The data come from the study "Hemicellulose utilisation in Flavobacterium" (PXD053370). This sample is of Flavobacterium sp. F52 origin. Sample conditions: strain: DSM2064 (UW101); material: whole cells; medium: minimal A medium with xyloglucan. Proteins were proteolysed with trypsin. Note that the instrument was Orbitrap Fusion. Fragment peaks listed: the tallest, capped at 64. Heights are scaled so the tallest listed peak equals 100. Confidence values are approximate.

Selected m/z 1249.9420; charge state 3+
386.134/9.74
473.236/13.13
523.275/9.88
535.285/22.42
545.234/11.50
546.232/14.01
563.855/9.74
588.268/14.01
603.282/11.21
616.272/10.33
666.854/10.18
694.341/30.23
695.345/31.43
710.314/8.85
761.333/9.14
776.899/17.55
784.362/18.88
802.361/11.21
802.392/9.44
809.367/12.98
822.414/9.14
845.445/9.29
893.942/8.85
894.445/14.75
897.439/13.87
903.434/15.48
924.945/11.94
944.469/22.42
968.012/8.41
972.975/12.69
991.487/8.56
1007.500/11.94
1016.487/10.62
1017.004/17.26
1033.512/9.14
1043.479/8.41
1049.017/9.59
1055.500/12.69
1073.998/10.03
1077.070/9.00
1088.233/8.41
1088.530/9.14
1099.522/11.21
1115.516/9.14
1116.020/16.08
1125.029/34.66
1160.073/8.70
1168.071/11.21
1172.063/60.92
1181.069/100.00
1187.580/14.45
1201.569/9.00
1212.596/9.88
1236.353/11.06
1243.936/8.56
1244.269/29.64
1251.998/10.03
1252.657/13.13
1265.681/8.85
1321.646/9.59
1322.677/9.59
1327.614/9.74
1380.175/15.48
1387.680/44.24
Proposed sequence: GMGGIEASVTSAAGHLLSFTGSDTIPAIDFLEEYYK
Confidence in the match: fairly high
Mods: none; Molecular formula: C168H255N39O56S; Theoretical neutral mass: 3746.8026 Da; Mass error: +0.4 ppm; Bond coverage: 14 of 35
Peak assignments: {"473.24": "y3+", "545.23": "b6+", "616.27": "b7+", "694.34": "y11++", "776.90": "b17++", "784.36": "b9-H2O+", "802.36": "b9+", "893.94": "b19++", "894.45": "b19++ 13C", "903.43": "b10+", "944.47": "b20++", "972.98": "b21++", "991.49": "y7+", "1007.50": "b22-H2O++", "1016.49": "b22++", "1043.48": "b12-H2O+", "1074.00": "b23++", "1115.52": "b24-H2O++", "1116.02": "b24-H2O++ 13C", "1172.06": "b25-H2O++", "1181.07": "b25++", "1201.57": "y9-H2O+", "1243.94": "precursor-H2O+++", "1244.27": "precursor-NH3+++", "1321.65": "b28++", "1387.68": "y11+"}